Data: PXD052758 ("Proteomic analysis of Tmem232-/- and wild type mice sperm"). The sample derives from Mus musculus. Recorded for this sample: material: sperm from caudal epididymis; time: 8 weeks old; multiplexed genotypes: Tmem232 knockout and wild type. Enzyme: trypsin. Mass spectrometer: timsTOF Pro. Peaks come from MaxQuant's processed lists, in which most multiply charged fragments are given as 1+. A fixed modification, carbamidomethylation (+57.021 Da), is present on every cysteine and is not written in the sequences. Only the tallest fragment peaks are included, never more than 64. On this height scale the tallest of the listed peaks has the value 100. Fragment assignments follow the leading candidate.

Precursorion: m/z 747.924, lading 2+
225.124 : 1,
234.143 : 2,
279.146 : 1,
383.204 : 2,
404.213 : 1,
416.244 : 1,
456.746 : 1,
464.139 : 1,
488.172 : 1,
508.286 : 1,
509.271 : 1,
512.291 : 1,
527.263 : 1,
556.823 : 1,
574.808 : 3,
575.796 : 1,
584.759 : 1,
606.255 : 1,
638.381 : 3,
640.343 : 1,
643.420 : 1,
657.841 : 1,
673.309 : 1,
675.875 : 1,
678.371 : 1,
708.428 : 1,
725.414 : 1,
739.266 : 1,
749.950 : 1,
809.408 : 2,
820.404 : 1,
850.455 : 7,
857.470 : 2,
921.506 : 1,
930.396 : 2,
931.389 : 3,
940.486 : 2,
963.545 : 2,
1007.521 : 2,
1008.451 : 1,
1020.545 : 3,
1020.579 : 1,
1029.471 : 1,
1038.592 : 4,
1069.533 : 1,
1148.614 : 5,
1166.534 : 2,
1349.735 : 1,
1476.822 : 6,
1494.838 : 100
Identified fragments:
234.143 → y2
383.204 → b3
556.823 → y10^2
574.808 → b10^2
638.381 → b5
678.371 → y12^2
850.455 → b7
857.470 → y8
963.545 → b8
1020.579 → b9
1148.614 → b10
1494.838 → precursor
Best hit: [Delta:H(2)C(2)]-LGWVRPDLGQLSK (0.85)
Matched intensity: 68%; Protein: NADH dehydrogenase [ubiquinone] 1 alpha subcomplex subunit 8 (Ndufa8, Q9DCJ5); Location: 115-127; Taxon: Mus musculus; Residues whose order the peaks leave open: G2-W3, V4-R5, P6-D7, S12-K13